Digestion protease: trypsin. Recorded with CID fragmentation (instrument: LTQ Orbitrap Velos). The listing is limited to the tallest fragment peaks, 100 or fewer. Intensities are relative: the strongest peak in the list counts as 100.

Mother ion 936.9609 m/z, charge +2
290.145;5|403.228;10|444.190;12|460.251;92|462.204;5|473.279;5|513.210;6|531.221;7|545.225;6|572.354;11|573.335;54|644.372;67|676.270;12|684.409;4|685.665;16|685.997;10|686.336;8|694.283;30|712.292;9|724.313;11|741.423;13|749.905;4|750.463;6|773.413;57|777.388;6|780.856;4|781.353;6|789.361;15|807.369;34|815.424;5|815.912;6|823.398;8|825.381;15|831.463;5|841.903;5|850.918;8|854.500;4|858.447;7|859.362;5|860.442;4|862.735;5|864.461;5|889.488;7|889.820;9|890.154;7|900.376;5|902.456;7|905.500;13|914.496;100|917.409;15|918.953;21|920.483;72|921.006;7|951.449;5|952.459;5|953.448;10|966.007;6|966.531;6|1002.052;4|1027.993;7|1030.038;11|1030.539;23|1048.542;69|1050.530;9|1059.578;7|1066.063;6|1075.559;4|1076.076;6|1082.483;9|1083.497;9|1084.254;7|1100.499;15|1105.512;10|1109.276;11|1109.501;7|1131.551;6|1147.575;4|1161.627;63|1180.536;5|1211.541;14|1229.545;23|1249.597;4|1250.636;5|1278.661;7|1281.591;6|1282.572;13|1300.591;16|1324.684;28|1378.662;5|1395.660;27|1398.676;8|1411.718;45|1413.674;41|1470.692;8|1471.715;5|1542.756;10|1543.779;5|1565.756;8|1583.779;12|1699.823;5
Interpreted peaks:
- 290.15: y2 +DR
- 403.23: y3 +L
- 460.25: y4 +G
- 573.34: y5 +L
- 644.37: y6 +A
- 773.41: y7 +E
- 920.48: y8 +F
- 1048.54: y9 +Q
- 1161.63: y10 +L
- 1324.68: y11 +Y
- 1411.72: y12 +S
- 1542.76: y13 +M
- 850.92: y15^2+ +GT
- 462.20: b5
- 712.29: b7 +SY
- 825.38: b8 +L
- 953.45: b9 +Q
- 1100.50: b10 +F
- 1229.55: b11 +E
- 1300.59: b12 +A
- 1413.67: b13 +L
- 1470.69: b14 +G
- 1583.78: b15 +L
- 1030.54: y9-H2O
- 841.90: y15-H2O^2+
- 444.19: b5-H2O
- 531.22: b6-H2O
- 694.28: b7-H2O
- 807.37: b8-H2O
- 1082.48: b10-H2O
- 1211.54: b11-H2O
- 1282.57: b12-H2O
- 1395.66: b13-H2O
- 1565.76: b15-H2O
Matches:
* ATGTMSYLQFEALGLDR (99%)
PTMs: none; Error: -0.8 ppm; Bond coverage: 13 of 16; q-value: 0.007